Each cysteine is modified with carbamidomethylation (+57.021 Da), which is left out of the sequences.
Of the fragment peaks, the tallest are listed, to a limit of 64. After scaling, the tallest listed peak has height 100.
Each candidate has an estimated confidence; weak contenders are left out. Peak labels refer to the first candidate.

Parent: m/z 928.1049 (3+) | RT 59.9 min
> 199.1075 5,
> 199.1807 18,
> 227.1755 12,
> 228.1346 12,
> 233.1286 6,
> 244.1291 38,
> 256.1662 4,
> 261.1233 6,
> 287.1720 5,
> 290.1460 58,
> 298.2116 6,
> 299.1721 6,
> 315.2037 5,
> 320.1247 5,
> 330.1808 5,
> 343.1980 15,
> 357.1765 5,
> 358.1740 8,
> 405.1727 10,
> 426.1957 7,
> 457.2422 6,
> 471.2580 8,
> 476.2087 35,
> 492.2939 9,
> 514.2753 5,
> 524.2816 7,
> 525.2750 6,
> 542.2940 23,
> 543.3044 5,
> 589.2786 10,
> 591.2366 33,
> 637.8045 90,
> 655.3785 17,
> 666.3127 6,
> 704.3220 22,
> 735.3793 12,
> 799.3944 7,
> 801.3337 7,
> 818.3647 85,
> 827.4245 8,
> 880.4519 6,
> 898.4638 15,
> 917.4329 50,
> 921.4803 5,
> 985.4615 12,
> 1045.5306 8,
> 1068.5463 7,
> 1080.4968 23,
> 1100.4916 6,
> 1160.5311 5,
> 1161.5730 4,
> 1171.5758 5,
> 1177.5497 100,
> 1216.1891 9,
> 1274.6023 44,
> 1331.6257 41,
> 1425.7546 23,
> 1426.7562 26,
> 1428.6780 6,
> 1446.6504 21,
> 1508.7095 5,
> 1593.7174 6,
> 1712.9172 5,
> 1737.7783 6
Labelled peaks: y2 at 290.1460, y3 at 405.1727, y4 at 476.2087, y5 at 591.2366, y6 at 704.3220, y7 at 818.3647, y8 at 917.4329, y9 at 1080.4968, y10 at 1177.5497, y10^2+ at 589.2786, y11 at 1274.6023, y11^2+ at 637.8045, y12 at 1331.6257, y12^2+ at 666.3127, y13 at 1446.6504, y14 at 1593.7174, y16 at 1737.7783, b3 at 244.1291, b4 at 343.1980, b5 at 471.2580, b6 at 542.2940, b7 at 655.3785, b9 at 827.4245, b10 at 898.4638, b11 at 1045.5306, b16 at 1508.7095, y7-NH3 at 801.3337, y10-NH3 at 1160.5311, b6-H2O at 524.2816, b10-H2O at 880.4519, b13-H2O at 1171.5758, a4 at 315.2037, int. VQ at 228.1346, int. PY-CO at 233.1286, int. GVV at 256.1662, int. PY at 261.1233, int. VQA at 299.1721, int. FDG at 320.1247, int. ALGD at 357.1765, int. PPY at 358.1740, int. PPYV at 457.2422
Putative IDs:
1. SGVVQALGDAFGSFDGPPYVNLDADDR (99%)
Calculated mass: 2781.2882 Da
Precursor mass error: +1.7 ppm
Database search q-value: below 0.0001
Source protein: Tellurium resistance protein terA (Partial) (terA, Q0RDE9)
Protein positions: 91-117
Organism: Frankia alni
Order not fixed by the main ion series: S1-V3, G8-D9, G12-S13, D26-R27

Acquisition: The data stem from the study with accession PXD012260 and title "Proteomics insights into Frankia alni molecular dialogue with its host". Material from Frankia alni ACN14a was analysed. The sample: strain: ACN14a. The protease here was trypsin. Data acquired on Q Exactive.